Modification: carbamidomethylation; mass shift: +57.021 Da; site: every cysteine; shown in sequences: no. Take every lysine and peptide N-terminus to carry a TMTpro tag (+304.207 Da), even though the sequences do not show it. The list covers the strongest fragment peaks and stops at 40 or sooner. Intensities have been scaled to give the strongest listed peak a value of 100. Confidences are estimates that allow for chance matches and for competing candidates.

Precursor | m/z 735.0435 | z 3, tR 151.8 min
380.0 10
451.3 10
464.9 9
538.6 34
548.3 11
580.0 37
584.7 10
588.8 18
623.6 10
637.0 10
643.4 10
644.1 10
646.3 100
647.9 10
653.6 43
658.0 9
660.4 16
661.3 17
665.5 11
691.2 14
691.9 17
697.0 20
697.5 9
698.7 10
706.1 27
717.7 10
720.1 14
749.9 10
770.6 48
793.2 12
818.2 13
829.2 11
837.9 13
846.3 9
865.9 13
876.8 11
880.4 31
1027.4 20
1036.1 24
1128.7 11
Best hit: GVSLPLGFTFSFPCQQN [90%]
Modified residues: only the fixed ones
Monoisotopic mass: 2202.1104 Da
Error: -0.8 ppm
Bonds covered: 8 of 16
Species: Mus musculus
Peptide ends: one end was not made by the enzyme
Order not fixed by the main ion series: G1-S3, P5-F8, P13-Q16
Ion assignments: 538.6 [b8^2]; 548.3 [b3]; 580.0 [b9-H2O^2]; 588.8 [b9^2]; 643.4 [b4-H2O]; 646.3 [y5]; 653.6 [b10-H2O^2]; 661.3 [b4]; 697.0 [b11-H2O^2]; 706.1 [b11^2]; 770.6 [b12-H2O^2]; 793.2 [y6]; 880.4 [y7]; 1027.4 [y8]; 1036.1 [b16^2]

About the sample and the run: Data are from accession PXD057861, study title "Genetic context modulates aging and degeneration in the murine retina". Sample species: Mus musculus. Digestion protease: trypsin. Acquired on Orbitrap Eclipse with CID. MS2 resolution: low (0.5 m/z tolerance).